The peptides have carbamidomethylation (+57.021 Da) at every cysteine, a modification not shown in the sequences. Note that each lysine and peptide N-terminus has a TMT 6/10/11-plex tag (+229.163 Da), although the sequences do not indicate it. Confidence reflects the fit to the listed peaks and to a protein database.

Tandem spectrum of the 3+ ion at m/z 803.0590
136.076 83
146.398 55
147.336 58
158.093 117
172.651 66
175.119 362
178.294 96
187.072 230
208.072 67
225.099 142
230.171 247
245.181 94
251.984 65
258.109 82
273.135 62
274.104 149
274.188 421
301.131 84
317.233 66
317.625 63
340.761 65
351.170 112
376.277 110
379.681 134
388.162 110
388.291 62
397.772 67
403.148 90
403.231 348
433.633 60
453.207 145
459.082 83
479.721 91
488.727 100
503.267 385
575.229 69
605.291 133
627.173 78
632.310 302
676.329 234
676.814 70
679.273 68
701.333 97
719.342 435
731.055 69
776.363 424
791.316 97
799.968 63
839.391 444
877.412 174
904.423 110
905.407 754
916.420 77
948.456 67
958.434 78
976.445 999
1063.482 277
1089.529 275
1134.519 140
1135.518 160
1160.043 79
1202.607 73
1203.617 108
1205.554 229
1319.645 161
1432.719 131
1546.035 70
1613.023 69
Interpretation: SADESGQ[+0.9840]ALLAASHYASDEVR - near certain
PTMs: deamidation on Q7; Error: +2.1 ppm; Explained intensity: 75%; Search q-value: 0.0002; Source protein: Spectrin alpha chain, non-erythrocytic 1 (Sptan1, P16546); Neutral mass: 2406.155 Da; Order taken from the database: S1-D3, S17-D18
Peak labels: 136.076 Imm-Y; 158.093 y1-NH3+; 175.119 y1+; 187.072 internal AD; 225.099 internal SH; 230.171 intact tag; 258.109 internal GQ[+0.9840]A; 273.135 internal HY-CO; 274.104 internal ESG; 274.188 y2+; 301.131 internal HY; 388.162 internal SHY; 403.148 internal ADES; 403.231 y3+; 479.721 y8-H2O++; 488.727 y8++; 503.267 b3+; 605.291 y5+; 632.310 b4+; 676.329 y6+; 701.333 b5-H2O+; 719.342 b5+; 776.363 b6+; 839.391 y7+; 877.412 a7+; 905.407 b7+; 958.434 b8-H2O+; 976.445 b8+; 1063.482 y9+; 1089.529 b9+; 1134.519 y10+; 1135.518 y10+ iso1; 1202.607 b10+; 1203.617 b10+ iso1; 1205.554 y11+

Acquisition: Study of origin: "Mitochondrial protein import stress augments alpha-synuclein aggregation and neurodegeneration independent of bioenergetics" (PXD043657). Material from Mus musculus was analysed. Conditions of this sample: material: spinal cord, Triton X-100 insoluble fraction; extract: 0.5% Triton X-100 insoluble fraction. Peptides were generated by digestion with trypsin. Instrument of acquisition: Orbitrap Fusion Lumos.